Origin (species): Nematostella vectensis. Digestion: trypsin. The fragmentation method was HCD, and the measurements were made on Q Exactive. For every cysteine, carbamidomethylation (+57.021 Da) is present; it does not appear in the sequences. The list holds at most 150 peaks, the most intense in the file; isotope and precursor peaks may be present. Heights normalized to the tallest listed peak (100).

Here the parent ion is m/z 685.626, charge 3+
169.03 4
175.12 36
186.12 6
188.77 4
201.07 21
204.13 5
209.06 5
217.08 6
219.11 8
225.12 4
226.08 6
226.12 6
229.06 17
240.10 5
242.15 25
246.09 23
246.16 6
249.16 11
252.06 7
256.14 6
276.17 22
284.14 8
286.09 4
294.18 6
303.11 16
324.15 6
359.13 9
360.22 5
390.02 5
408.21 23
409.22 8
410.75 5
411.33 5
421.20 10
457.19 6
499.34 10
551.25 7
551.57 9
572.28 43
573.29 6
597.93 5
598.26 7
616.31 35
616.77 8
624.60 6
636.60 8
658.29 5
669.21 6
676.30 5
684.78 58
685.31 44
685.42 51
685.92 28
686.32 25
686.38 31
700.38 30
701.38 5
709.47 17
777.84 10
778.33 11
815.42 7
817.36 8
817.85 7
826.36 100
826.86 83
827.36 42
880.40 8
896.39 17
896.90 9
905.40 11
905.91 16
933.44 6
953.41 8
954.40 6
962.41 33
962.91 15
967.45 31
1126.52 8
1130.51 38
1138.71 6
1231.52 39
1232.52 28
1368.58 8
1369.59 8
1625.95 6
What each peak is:
826.36: y13++
826.86: y13++ iso1
572.28: y4+
827.36: y13++ iso2
1231.52: y10+
175.12: y1+
962.41: y16++
700.38: y5+
1232.52: y10+ iso1
246.09: b2+
408.21: y6++
229.06: b2-NH3+
896.39: y15-H2O++
905.91: y15++ iso1
303.11: b3+
962.91: y16++ iso1
905.40: y15++
421.20: internal PWH
777.84: y12++
896.90: y15-H2O++ iso1
284.14: internal PW
1368.58: y11+
953.41: y16-H2O++
409.22: y3+
817.36: y13-H2O++
817.85: y13-NH3++
815.42: y6+
256.14: internal PW-CO
573.29: y4+ iso1
246.16: y2+
324.15: internal WH
701.38: y5+ iso1
286.09: b3-NH3+
Top candidate: MNGTPWHGEDDDKYYAR (0.99)
Elemental formula: C89H123N25O30S; Theoretical neutral mass: 2053.8588 Da; Intensity explained: 50%; Cleavages seen: 13 of 16; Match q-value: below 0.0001; Taxon: Nematostella vectensis; Observed mass: 2053.856 Da